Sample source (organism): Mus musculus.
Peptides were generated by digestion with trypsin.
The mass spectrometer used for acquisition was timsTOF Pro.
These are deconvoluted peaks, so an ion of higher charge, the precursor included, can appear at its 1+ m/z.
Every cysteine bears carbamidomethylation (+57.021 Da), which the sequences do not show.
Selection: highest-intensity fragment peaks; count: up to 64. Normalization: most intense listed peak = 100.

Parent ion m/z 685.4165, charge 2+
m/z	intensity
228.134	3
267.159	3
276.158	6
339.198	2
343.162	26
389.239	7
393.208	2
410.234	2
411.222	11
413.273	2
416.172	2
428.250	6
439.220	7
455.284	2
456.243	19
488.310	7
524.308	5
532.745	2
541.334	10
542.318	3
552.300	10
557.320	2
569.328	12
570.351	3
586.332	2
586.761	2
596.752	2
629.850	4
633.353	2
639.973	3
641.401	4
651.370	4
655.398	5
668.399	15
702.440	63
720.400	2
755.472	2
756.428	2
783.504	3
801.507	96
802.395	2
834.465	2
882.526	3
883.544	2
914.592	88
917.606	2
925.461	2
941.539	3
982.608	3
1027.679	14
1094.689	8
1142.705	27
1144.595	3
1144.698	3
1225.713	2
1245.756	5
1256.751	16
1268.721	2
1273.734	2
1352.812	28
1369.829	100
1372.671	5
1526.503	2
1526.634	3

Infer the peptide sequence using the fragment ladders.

Precursor at m/z 685.4165 and 2+, hence neutral mass 1368.818 Da.

The y series is read from the C-terminus and starts from water plus a proton (19.018):
y2 276.158: +257.140 = a gap that may be E + K, or R + T (this step gives no order)
y3 389.239: +113.081 = L/I
y4 488.310: +99.071 = V
y(n) 702.440: +214.130 = a gap that may be L/I + T (this step gives no order)
y(n) 801.507: +99.067 = V
y(n) 914.592: +113.085 = L/I
y(n) 1027.679: +113.087 = L/I
y(n) 1142.705: +115.026 = D
y(n) 1256.751: +114.046 = N
From the last y ion up to MH+: 113.07 = L/I

b series, N-terminal residue first, counted from a proton (1.007):
b2 228.134: +227.127 = a gap that may be A + R, or L/I + N, or Q + V (this step gives no order)
b3 343.162: +115.028 = D
b4 456.243: +113.081 = L/I
b5 569.328: +113.085 = L/I
b6 668.399: +99.071 = V
b(n) 882.526: +214.127 = a gap that may be L/I + T (this step gives no order)
b(n) 1094.689: +212.163 = a gap that may be L/I + V (this step gives no order)
The whole peptide (MH+ - H2O) lies 257.13 above the last b ion, matching a gap that may be A + W, or E + K (this step gives no order)

From these steps alone: LNDLLV(214.127 Da)VL(257.140 Da). L = Leu or Ile.

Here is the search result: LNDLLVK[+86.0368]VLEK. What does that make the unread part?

The gap of 214.127 is K[+86.0368], calculated 214.132.
The gap of 257.140 is EK, calculated 257.138.
Calculated mass 1368.823 Da; observed 1368.818 Da.

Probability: 90%
Matched peaks:
- 276.158: y2
- 389.239: y3
- 488.310: y4
- 702.440: y5
- 801.507: y6
- 914.592: y7
- 1027.679: y8
- 1142.705: y9
- 1256.751: y10
- 228.134: b2
- 343.162: b3
- 456.243: b4
- 569.328: b5
- 668.399: b6
- 882.526: b7
- 1094.689: b9
- 783.504: y6-H2O
- 439.220: b4-NH3
- 552.300: b5-NH3
- 651.370: b6-NH3
- 428.250: a4
- 541.334: a5
- 1369.829: p
- 413.273: int(VK[+86.0368]V)